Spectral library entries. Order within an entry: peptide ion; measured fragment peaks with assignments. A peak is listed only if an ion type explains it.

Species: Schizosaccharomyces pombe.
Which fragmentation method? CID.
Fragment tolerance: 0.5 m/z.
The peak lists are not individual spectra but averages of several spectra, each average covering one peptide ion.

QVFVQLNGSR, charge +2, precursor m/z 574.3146
228.1 0.02 b(2)
319.2 0.06 y(3)
358.1 0.04 b(3)-NH3
375.3 0.03 b(3)
433.3 0.14 y(4)
434.4 0.02 y(4) isotope
457.1 0.09 b(4)-NH3
458.0 0.01 b(4)-NH3 isotope
460.9 0.05 y(8)++
474.2 0.02 b(4)
529.3 0.02 y(5)-NH3
546.2 0.21 y(5)
547.2 0.04 y(5) isotope
565.4 1.00 precursor-H2O++
585.3 0.03 b(5)-NH3
656.4 0.02 y(6)-H2O
674.3 0.34 y(6)
675.4 0.06 y(6) isotope
698.3 0.07 b(6)-NH3
699.3 0.02 b(6)-NH3 isotope
773.3 0.11 y(7)
774.4 0.03 y(7) isotope
920.5 0.24 y(8)
921.5 0.08 y(8) isotope
Estimated probability: 99%

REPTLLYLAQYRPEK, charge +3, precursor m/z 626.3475
373.4 0.08 y(3)
446.4 0.12 y(7)++
494.0 0.15 b(8)++ or y(8)-H2O++
502.9 0.17 y(8)++
529.4 0.17 y(4)
597.4 0.43 b(5)
598.4 0.15 b(5) isotope
692.5 0.44 y(5)
710.5 1.00 b(6)
711.6 0.44 b(6) isotope
753.2 0.79 b(12)++
796.6 0.09 y(13)++
820.6 0.57 y(6)
821.5 0.28 y(6) isotope
866.2 0.43 b(14)++
873.6 0.71 b(7)
874.6 0.50 b(7) isotope
891.6 0.67 y(7)
892.6 0.35 y(7) isotope
986.6 0.16 b(8)
987.6 0.09 b(8) isotope
1004.6 0.26 y(8)
1005.7 0.13 y(8) isotope
1057.7 0.09 b(9)
Estimated probability: 99%

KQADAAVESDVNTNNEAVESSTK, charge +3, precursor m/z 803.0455
422.2 0.48 y(4)
533.3 0.21 y(5)-H2O
548.9 0.28 b(11)-H2O++
551.5 1.00 y(5)
552.6 0.24 y(5) isotope
585.5 0.34 b(6)
614.9 0.40 b(12)++
647.4 0.40 y(12)++
650.3 0.46 y(6)
651.4 0.20 y(6) isotope
684.3 0.43 b(7)
697.1 0.23 y(13)++
721.6 0.74 y(7)
779.6 0.37 b(15)++
844.2 0.51 b(16)++
850.4 0.33 y(8)
920.1 0.86 b(18)-H2O++
929.2 0.89 b(18)++
964.5 0.55 y(9)
993.5 0.54 b(19)++
1015.4 0.29 b(10)
1036.9 0.34 b(20)++
1071.6 0.21 b(21)-H2O++
1078.4 0.36 y(10)
1114.7 0.62 b(11)
1115.6 0.31 b(11) isotope
1228.7 0.25 b(12)
1229.8 0.22 b(12) isotope
1293.4 0.26 y(12)
1329.6 0.24 b(13)
Estimated probability: 99%

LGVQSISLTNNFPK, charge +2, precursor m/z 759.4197
244.2 0.06 y(2)
391.3 0.06 y(3)
398.3 0.04 b(4)
467.4 0.03 b(5)-H2O
485.2 0.03 b(5)
505.3 0.04 y(4)
580.4 0.10 b(6)-H2O
598.4 0.10 b(6)
616.0 0.12 y(11)-H2O++
619.3 0.19 y(5)
620.4 0.03 y(5) isotope
624.8 0.05 y(11)++
667.3 0.04 b(7)-H2O
674.4 0.03 y(12)++
685.4 0.04 b(7)
720.4 0.38 y(6)
721.4 0.07 y(6) isotope
750.5 0.27 precursor-H2O++
780.4 0.03 b(8)-H2O
798.4 0.04 b(8)
833.5 0.21 y(7)
834.5 0.05 y(7) isotope
881.5 0.04 b(9)-H2O
902.4 0.05 y(8)-H2O
903.5 0.08 y(8)-NH3
920.5 1.00 y(8)
921.5 0.23 y(8) isotope
1033.5 0.18 y(9)
1034.6 0.05 y(9) isotope
1120.5 0.28 y(10)
1121.6 0.08 y(10) isotope
1127.5 0.06 b(11)
1248.6 0.03 y(11)
1256.6 0.06 b(12)-H2O
1257.7 0.07 b(12)-NH3
Estimated probability: 99%

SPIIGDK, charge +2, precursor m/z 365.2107
130.1 0.02 y(1)-NH3
147.1 0.04 y(1)
157.2 0.17 a(2)
185.1 0.21 b(2)
273.2 0.17 y(5)++
298.1 0.24 b(3)
319.2 0.54 y(3)
321.7 0.64 y(6)++
356.0 0.48 precursor-H2O++
383.2 0.09 a(4)
393.2 0.03 b(4)-H2O
411.2 0.18 b(4)
412.3 0.02 b(4) isotope
432.3 0.75 y(4)
433.4 0.05 y(4) isotope
545.3 1.00 y(5)
546.4 0.10 y(5) isotope
583.2 0.10 b(6)
584.3 0.02 b(6) isotope
Estimated probability: 99%